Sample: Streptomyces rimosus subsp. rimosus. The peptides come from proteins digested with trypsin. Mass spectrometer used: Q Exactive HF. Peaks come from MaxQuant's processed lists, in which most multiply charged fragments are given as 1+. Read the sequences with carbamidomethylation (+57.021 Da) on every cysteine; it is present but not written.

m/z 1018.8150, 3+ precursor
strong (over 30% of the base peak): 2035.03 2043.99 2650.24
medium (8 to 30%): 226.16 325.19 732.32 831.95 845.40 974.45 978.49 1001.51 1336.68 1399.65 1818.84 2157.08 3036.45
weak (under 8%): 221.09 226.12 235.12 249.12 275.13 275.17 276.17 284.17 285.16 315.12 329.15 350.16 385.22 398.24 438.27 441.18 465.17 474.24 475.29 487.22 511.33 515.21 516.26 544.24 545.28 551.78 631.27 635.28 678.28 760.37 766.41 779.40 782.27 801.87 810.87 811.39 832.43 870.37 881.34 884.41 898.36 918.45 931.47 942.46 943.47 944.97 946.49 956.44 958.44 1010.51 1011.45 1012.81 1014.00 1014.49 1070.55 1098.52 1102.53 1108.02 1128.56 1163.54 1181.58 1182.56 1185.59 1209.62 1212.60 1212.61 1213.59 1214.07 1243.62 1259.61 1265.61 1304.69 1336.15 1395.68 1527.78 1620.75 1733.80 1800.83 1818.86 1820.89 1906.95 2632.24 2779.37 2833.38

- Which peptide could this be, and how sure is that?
  GYYGEDNVIPKPTPEEYKEITSGHGHH (prob. 99%)

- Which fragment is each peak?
  2043.99 = y18, 1818.84 = y16, 2157.08 = y19, 974.45 = y9, 845.40 = y8, 732.32 = y7, 1620.75 = y14, 1336.15 = y24^2+, 898.36 = b8, 810.87 = y14^2+, 1800.83 = y16-H2O, 221.09 = b2, 1011.45 = b9, 881.34 = b8-NH3, 1265.61 = y11, 1212.60 = b21^2+, 465.17 = int(YGED), 1014.00 = y18-NH3^2+, 329.15 = int(DNV), 350.16 = y3, 544.24 = y5, 801.87 = y14-H2O^2+, 782.27 = b7-NH3, 1012.81 = precursor-H2O^3+, 441.18 = b4, 956.44 = y9-H2O, 275.13 = y2-H2O, 631.27 = y6, 1102.53 = y10, 1128.56 = y20^2+, 870.37 = a8, 551.78 = y10^2+, 1185.59 = y21^2+, 487.22 = y4

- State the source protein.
  Cytochrome bc1 complex cytochrome b subunit (petB2, A0ABY3ZA91), residues 519 to 545.

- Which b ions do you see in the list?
  b2, b4, b8, b9 and b21.

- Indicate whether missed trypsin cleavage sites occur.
  The count is 1, after K18.

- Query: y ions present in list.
  y3, y4, y5, y6, y7, y8, y9, y10, y11, y14, y16, y18, y19, y20, y21 and y24.